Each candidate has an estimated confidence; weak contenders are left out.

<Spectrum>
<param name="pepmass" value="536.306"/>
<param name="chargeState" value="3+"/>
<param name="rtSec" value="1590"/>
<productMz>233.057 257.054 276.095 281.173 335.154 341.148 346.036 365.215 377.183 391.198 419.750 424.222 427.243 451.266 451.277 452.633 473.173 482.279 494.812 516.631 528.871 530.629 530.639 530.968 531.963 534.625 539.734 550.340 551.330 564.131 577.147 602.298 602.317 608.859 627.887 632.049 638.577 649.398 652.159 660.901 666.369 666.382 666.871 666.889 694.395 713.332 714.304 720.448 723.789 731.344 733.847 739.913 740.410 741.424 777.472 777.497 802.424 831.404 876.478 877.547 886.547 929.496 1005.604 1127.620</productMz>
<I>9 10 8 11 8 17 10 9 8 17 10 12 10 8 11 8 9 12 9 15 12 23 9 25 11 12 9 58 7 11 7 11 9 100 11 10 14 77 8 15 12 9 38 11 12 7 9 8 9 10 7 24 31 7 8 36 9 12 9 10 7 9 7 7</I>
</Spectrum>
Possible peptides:
* KFDPNEVKVVYLR: 99%
Modified residues: none
Calculated mass: 1605.8879 Da
Share of listed intensity explained: 50%
Bonds covered: 9 of 12
Protein's organism: Mus musculus
Observed mass: 1605.896 Da
Matched peaks: y3 = 451.27, y4 = 550.34, y5 = 649.40, y6 = 777.50, y8 = 1005.60, y10^2 = 608.86, y11^2 = 666.37, y12^2 = 739.91, b3 = 391.20, b5 = 602.30, b6 = 731.34, y9-H2O^2 = 551.33, b6-H2O = 713.33, b6-NH3 = 714.30, precursor-NH3^3 = 530.63, PNE internal = 341.15, precursor-NH3^3 isotope = 530.97, y12^2 isotope = 740.41

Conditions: The sample was obtained from Mus musculus. Recorded for this sample: material: liver; extract: endogenous peptide extract. The peptides were measured without protease digestion. The mass spectrometer was timsTOF HT.